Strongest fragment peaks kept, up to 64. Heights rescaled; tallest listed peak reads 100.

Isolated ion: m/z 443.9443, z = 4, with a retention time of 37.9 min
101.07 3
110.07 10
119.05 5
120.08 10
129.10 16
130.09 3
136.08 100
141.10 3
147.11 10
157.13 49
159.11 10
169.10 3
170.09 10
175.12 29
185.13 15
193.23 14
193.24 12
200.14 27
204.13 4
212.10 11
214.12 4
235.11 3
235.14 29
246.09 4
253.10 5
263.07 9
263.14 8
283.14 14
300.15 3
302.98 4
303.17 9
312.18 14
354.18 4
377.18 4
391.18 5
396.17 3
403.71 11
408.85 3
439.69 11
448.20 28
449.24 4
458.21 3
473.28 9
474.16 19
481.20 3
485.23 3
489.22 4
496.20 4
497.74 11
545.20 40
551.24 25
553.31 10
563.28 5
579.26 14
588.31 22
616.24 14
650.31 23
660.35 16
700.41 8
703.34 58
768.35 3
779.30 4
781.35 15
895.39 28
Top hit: M(ox)DPNAAYVNMSNHHR
How sure: 0.99
Modified residues: oxidation on M1; Chemical formula: C72H109N25O24S2; Theoretical neutral mass: 1771.7519 Da; Precursor mass error: -2.1 ppm; Stretches of unproven order: M1-D2, P3-N4
Peak labels:
110.07	imm. H
136.08	imm. Y
175.12	y1
212.10	internal PN
214.12	internal VN
235.11	internal AY
235.14	internal YV-CO
246.09	internal NM
263.07	b2
263.14	internal YV
283.14	internal PNA
312.18	y2
354.18	internal PNAA
377.18	internal YVN
391.18	y6++
439.69	parent-NH3++++
448.20	y7++
449.24	y3
474.16	b4
481.20	b5-CH4SO
489.22	y8-NH3++
497.74	y8++
545.20	b5
563.28	y4
579.26	y9++
616.24	b6
650.31	y5
779.30	b7
781.35	y6
895.39	y7

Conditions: Species sampled: Homo sapiens. The spectra were recorded with HCD fragmentation.